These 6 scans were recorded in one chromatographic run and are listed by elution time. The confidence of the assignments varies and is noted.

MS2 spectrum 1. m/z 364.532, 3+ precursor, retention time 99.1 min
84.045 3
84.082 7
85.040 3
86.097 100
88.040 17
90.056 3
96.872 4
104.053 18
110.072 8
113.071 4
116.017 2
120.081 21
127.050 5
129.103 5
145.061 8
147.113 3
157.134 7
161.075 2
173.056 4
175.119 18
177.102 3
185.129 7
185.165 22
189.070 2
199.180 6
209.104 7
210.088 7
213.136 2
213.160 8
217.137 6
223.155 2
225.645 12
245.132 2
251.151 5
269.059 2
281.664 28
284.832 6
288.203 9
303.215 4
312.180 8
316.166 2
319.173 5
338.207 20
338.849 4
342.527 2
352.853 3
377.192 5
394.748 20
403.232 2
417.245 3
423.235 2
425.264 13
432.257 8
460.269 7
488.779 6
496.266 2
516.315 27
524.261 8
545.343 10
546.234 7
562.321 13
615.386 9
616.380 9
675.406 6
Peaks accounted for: none
Peptide: none found
Observed mass: 1090.574 Da

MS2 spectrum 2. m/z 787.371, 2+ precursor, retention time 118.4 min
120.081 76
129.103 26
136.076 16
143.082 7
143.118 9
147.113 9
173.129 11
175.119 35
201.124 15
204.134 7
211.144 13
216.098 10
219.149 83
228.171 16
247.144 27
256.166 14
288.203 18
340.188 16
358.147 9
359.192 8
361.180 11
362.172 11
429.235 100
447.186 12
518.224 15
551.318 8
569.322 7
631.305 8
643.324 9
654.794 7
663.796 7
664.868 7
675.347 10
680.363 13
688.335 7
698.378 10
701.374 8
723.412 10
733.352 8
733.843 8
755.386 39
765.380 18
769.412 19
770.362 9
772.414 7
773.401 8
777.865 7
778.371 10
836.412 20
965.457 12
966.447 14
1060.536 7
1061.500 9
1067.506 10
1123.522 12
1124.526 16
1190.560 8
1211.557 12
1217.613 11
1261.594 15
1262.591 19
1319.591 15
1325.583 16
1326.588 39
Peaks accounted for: none
Peptide: no confident match
Observed mass: 1572.727 Da

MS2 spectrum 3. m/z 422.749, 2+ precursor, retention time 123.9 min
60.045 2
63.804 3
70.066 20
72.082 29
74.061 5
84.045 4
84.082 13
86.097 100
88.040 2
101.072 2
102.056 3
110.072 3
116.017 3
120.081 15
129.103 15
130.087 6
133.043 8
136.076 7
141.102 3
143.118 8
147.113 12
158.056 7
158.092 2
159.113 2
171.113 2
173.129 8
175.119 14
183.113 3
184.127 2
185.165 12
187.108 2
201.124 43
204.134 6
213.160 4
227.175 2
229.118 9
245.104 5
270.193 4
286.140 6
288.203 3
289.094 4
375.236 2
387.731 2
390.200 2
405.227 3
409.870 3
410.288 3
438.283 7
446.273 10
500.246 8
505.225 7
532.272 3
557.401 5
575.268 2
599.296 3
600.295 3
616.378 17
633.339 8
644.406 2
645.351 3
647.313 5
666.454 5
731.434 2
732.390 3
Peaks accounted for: none
Peptide: unknown
Observed mass: 843.483 Da

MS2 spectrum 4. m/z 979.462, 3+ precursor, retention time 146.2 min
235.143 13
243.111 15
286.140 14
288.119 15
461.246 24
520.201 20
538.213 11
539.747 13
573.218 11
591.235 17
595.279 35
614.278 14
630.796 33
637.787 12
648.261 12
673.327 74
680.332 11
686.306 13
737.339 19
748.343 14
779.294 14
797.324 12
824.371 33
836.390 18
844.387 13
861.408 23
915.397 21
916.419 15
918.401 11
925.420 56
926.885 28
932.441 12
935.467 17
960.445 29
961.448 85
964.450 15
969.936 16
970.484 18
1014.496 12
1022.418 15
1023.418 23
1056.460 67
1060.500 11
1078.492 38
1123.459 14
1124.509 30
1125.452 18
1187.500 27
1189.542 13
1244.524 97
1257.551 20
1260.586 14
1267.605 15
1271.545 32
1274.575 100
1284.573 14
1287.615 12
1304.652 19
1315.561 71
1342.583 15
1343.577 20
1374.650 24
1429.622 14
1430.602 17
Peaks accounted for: none
Peptide: unknown
Observed mass: 2935.364 Da

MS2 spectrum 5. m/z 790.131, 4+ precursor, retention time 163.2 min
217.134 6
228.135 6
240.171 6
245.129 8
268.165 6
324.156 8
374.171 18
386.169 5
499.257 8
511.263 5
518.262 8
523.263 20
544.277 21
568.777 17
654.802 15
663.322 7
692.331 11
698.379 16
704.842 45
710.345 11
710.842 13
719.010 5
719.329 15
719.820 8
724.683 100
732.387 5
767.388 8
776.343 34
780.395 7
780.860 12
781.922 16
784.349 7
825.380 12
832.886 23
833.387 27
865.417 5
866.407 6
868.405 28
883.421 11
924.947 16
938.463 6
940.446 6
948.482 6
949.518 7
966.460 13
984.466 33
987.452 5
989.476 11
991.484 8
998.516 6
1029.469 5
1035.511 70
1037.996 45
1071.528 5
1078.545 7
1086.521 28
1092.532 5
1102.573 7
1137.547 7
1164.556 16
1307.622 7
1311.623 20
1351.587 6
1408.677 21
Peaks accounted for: none
Peptide: no reliable match
Observed mass: 3156.495 Da

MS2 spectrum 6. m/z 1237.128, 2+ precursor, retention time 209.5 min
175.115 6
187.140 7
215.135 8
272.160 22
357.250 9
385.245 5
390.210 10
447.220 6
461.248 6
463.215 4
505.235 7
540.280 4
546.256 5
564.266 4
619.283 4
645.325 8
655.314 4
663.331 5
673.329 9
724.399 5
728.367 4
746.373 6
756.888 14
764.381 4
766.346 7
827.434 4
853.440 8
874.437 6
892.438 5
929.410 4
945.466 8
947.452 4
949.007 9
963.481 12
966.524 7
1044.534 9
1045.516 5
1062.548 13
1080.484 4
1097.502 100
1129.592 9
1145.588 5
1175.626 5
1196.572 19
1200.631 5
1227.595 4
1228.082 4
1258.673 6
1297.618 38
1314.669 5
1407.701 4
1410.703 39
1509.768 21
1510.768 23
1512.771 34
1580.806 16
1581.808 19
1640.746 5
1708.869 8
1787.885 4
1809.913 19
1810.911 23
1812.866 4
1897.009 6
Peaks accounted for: none
Peptide: none found
Observed mass: 2472.241 Da
Some peaks fit a peptide that may have been co-isolated: YLGETVTQAVITVPAYFNDSQR [z=2] - y3 390.210, b4 463.215, y4 505.235, b5 564.266, y5 619.283, b6 663.331, b7 764.381, y6 766.346, b8 892.438, y7 929.410, b9 963.481, b10 1062.548, y9 1097.502, b11 1175.626, y10 1196.572, y11 1297.618, y12 1410.703, y13 1509.768, y14 1580.806, y15 1708.869, y16 1809.913

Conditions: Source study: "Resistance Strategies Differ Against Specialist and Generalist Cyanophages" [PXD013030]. Conditions of this sample: organism: Synechococcus; treatment: cyanophage infection. Enzymatic digestion was performed using trypsin. The instrument was Q Exactive, and the fragmentation method was HCD.